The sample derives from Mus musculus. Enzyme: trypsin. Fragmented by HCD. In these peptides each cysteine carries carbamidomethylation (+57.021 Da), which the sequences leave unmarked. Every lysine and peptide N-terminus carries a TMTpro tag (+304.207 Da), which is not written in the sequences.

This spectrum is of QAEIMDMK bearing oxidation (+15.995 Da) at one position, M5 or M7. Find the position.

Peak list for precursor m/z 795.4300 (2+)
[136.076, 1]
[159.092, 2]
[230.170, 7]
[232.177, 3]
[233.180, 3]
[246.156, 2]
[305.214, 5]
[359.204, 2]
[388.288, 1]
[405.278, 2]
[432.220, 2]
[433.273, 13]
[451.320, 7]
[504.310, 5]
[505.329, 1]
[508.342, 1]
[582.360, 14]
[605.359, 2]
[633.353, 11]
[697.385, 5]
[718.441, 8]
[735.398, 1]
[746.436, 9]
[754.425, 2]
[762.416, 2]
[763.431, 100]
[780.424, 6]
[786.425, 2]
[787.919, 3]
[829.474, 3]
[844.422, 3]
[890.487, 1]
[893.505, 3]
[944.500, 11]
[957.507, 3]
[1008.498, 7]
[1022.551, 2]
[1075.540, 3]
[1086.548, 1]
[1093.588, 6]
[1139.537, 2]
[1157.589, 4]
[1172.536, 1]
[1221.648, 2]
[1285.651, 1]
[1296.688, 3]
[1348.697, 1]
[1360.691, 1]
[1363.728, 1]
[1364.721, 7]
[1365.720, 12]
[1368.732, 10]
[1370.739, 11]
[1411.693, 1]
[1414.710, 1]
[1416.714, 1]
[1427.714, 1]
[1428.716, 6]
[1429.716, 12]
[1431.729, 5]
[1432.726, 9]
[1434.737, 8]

Result: site M5, QAEIM(+15.99)DMK. The observation of y2 at 582.360, y3 at 697.385 and b6 at 1008.498 is consistent with M5 and inconsistent with M7.

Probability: 99%
Labelled peaks: 305.214 -> whole tag, 405.278 -> a1, 433.273 -> b1, 451.320 -> y1, 504.310 -> b2, 582.360 -> y2, 605.359 -> a3, 633.353 -> b3, 697.385 -> y3, 718.441 -> a4, 746.436 -> b4, 763.431 -> precursor-CH4SO^2, 780.424 -> y4-CH4SO, 786.425 -> precursor-H2O^2, 829.474 -> b5-CH4SO, 844.422 -> y4, 893.505 -> y5-CH4SO, 944.500 -> b6-CH4SO, 957.507 -> y5, 1008.498 -> b6, 1022.551 -> y6-CH4SO, 1075.540 -> b7-CH4SO, 1086.548 -> y6, 1093.588 -> y7-CH4SO, 1139.537 -> b7, 1157.589 -> y7